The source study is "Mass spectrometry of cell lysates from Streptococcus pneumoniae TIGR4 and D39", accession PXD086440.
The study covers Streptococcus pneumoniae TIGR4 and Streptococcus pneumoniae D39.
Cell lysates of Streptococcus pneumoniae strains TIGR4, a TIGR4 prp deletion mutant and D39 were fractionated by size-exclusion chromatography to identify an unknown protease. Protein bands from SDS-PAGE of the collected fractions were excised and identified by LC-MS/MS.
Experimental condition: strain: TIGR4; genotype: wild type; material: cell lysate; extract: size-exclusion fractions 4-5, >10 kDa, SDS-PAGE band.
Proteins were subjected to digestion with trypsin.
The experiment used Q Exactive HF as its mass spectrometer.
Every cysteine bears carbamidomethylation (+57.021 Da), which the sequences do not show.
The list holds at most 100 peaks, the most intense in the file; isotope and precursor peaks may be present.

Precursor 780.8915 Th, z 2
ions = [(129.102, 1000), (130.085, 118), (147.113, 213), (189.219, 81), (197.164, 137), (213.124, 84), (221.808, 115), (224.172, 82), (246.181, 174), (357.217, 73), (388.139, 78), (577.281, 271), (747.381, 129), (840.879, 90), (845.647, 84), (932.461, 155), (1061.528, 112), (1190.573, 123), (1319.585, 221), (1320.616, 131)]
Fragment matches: 147.113 y1; 246.181 y2; 577.281 y5; 747.381 y7; 932.461 y9; 1061.528 y10; 1190.573 y11; 1319.585 y12; 129.102 y1-18; 130.085 y1-17; 357.217 y3-18; 224.172 b2-18
First choice: KIEEEGQGISDEVK 0.99
Monoisotopic mass: 1559.7679 Da
Error: +0.4 ppm
Matched intensity: 77%
Cleavages seen: 8 of 13
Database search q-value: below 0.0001
Protein match: RNA-binding protein KhpB (kphB, A0A0H2ZPS7)
Species: Streptococcus pneumoniae
Order not fixed by the main ion series: K1-I2, G6-Q7, G8-I9, S10-E12